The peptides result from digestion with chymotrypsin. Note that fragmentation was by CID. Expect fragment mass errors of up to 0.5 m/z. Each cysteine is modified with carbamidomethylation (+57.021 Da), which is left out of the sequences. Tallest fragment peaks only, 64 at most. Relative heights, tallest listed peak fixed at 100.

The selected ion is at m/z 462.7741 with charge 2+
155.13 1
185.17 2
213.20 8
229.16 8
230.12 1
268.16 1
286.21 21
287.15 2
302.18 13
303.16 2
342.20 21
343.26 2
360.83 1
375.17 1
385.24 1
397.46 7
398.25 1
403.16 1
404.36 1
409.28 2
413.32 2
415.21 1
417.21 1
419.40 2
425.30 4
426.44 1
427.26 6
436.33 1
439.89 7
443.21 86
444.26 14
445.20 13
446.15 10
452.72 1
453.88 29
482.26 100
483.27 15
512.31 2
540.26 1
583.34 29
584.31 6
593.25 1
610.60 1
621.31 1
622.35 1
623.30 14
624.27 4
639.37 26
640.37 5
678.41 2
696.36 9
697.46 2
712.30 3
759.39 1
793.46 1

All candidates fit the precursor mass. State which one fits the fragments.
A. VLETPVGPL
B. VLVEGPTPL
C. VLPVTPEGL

A, which is VLETPVGPL.

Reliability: 99%
Fragment matches:
229.16,y2
286.21,y3
482.26,y5
583.34,y6
712.30,y7
213.20,b2
342.20,b3
443.21,b4
639.37,b6
696.36,b7
425.30,b4-H2O
185.17,a2
512.31,a5
453.88,parent-H2O++
426.44,b4-H2O iso1
444.26,b4 iso1
483.27,y5 iso1
584.31,y6 iso1
640.37,b6 iso1
697.46,b7 iso1